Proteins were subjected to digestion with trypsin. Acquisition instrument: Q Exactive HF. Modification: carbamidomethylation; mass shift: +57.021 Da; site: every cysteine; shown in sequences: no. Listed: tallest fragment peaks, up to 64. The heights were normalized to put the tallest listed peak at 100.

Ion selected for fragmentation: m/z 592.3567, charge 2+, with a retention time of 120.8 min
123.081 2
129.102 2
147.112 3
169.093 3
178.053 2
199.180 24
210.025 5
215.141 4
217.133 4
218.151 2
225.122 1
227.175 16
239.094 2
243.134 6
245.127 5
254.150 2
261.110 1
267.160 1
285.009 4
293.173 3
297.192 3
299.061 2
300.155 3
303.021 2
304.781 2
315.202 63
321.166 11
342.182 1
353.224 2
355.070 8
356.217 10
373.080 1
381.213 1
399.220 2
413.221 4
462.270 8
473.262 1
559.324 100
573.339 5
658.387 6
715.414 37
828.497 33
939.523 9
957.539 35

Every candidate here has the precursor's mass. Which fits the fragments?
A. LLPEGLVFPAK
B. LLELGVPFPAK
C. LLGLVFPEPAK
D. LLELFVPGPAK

Best fit: B

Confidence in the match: very strong, 99%
Assignments:
y5 559.32
y3 315.20
y7 715.41
y9 957.54
y8 828.50
a2 199.18
b2 227.18
b3 356.22
y9-H2O 939.52
y4 462.27
internal LE 243.13
y6 658.39
internal PF 245.13
internal PF-CO 217.13
internal LE-CO 215.14
y3-H2O 297.19
internal ELG 300.16
y1 147.11
internal GVP 254.15
internal ELGV 399.22
y1-H2O 129.10
y2 218.15
internal LE-H2O 225.12
internal PFP 342.18